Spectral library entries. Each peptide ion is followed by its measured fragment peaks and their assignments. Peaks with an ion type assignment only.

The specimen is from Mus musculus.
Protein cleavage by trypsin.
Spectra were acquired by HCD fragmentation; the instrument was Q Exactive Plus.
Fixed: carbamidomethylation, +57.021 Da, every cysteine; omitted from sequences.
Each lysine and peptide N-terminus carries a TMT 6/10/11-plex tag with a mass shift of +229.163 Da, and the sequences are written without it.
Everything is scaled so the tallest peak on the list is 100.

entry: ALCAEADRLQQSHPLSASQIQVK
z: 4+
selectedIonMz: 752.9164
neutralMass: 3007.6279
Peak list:
	101.07 ... 10 imm(Q)
	110.07 ... 80 imm(H)
	183.15 ... 33 int. PL-CO
	211.14 ... 14 int. PL
	216.10 ... 13 int. QS
	230.17 ... 64 whole tag
	242.15 ... 8 int. LQ
	280.17 ... 10 int. PLS-H2O
	298.18 ... 15 int. PLS
	301.21 ... 15 b1
	376.27 ... 100 y1
	475.34 ... 70 y2
	570.62 ... 12 b13+++
	570.96 ... 21 b13+++ 13C
	585.39 ... 8 y3-H2O
	586.37 ... 19 y3-NH3
	603.40 ... 70 y3
	640.67 ... 8 b15+++
	679.36 ... 9 b10++
	679.86 ... 9 b10++ 13C
	716.48 ... 36 y4
	743.39 ... 16 b11++
	743.89 ... 19 b11++ 13C
	777.90 ... 10 b12-H2O++
	778.39 ... 15 b12-NH3++
	786.90 ... 29 b12++
	787.40 ... 48 b12++ 13C
	844.54 ... 9 y5
	846.43 ... 10 b13-H2O++
	846.92 ... 14 b13-NH3++
	855.43 ... 54 b13++
	855.93 ... 84 b13++ 13C
	931.57 ... 12 y6
	1074.54 ... 10 b18-NH3++
	1089.65 ... 11 y8
$$$$
Match confidence: 0.90

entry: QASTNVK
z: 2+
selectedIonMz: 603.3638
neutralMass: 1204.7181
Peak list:
	216.10 ... 2 int. TN
	230.17 ... 100 whole tag
	330.23 ... 21 a1
	358.23 ... 38 b1
	376.27 ... 37 y1
	401.27 ... 6 a2
	429.26 ... 16 b2
	475.34 ... 9 y2
	516.30 ... 9 b3
	589.35 ... 2 a4
	589.39 ... 9 y3
	594.36 ... 4 p-H2O++
	594.85 ... 15 p-NH3++
	599.33 ... 1 b4-H2O
	617.34 ... 8 b4
	690.43 ... 9 y4
	703.39 ... 3 a5
	731.38 ... 21 b5
	777.46 ... 15 y5
	802.46 ... 3 a6
	830.45 ... 11 b6
	848.50 ... 17 y6
$$$$
Match confidence: 0.99

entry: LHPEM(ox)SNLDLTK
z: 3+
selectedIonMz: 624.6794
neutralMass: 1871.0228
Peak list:
	110.07 ... 15 imm(H)
	199.11 ... 10 int. PE-CO
	201.12 ... 5 int. LD-CO
	202.08 ... 3 int. SN
	227.10 ... 15 int. PE
	229.12 ... 3 int. LD
	230.17 ... 56 whole tag
	235.07 ... 3 int. M(ox)S
	235.12 ... 3 int. HP
	240.66 ... 3 b2++
	315.26 ... 11 a1
	343.25 ... 40 b1
	353.71 ... 30 b4++
	374.14 ... 10 int. PEM(ox)
	376.27 ... 42 y1
	427.22 ... 16 b5++
	452.32 ... 21 a2
	461.73 ... 7 b6-H2O++
	470.74 ... 3 b6++
	477.32 ... 47 y2
	480.31 ... 100 b2
	518.76 ... 4 b7-H2O++
	519.25 ... 5 b7-H2O++ 13C
	527.76 ... 13 b7++
	572.39 ... 3 y3-H2O
	575.21 ... 3 int. PEM(ox)SN
	590.41 ... 32 y3
	641.82 ... 5 b9++
	678.41 ... 4 a4
	705.43 ... 34 y4
	706.41 ... 8 b4
	818.52 ... 9 y5
$$$$
Match confidence: 0.99